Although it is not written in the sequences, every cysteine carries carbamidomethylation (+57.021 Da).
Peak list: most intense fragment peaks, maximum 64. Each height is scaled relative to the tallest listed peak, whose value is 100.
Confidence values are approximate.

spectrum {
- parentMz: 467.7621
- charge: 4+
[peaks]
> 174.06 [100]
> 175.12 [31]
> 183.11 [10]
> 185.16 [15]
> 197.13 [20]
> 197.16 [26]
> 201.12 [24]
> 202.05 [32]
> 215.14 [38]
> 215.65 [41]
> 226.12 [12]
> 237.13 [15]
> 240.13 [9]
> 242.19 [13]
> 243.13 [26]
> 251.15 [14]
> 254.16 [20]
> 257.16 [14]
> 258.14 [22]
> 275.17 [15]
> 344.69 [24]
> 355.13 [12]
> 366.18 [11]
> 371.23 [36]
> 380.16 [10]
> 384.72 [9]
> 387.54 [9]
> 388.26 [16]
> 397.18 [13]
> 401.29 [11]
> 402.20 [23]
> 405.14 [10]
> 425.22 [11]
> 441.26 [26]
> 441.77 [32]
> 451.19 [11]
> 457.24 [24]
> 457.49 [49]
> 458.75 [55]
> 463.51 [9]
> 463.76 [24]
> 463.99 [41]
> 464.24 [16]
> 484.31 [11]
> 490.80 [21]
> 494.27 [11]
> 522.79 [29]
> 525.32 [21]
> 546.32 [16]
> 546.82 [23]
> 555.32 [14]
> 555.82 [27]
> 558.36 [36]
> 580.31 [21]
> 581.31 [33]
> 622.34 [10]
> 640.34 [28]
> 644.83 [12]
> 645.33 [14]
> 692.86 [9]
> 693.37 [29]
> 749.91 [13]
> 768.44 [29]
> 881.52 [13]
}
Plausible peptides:
* KIELGW[+31.9898]EVIKDHLQK: strong
Formula: C85H138N22O25
Precursor error: -0.6 ppm
Protein: Serine-protein kinase ATM (ATM, Q13315)
Measured neutral mass: 1867.019 Da
Residues whose order the peaks leave open: K1-I2, G5-W6, Q14-K15
Assigned peaks:
  275.17 y(2)
  388.26 y(3)
  525.32 y(4)
  640.34 y(5)
  768.44 y(6)
  384.72 y(6)^2
  881.52 y(7)
  441.26 y(7)^2
  490.80 y(8)^2
  555.32 y(9)^2
  692.86 y(11)^2
  242.19 b(2)
  371.23 b(3)
  484.31 b(4)
  257.16 y(2)-H2O
  258.14 y(2)-NH3
  622.34 y(5)-H2O
  546.32 y(9)-H2O^2
  366.18 int. DHL
  405.14 int. GW[+31.9898]E
  494.27 int. IKDH

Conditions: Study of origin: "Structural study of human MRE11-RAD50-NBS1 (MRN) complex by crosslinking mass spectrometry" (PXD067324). The sample material stems from Homo sapiens. Conditions of this sample: material: purified recombinant MRN complex with ATM and DNA; strain: Expi293F (expression host); treatment: BS3 crosslinking with 80 bp dsDNA, ATP and ATM; extract: in-gel trypsin digest. Enzymatic digestion was performed using trypsin. For these measurements the instrument was Orbitrap Exploris 480. Note that fragments of known charge are reported as if singly charged.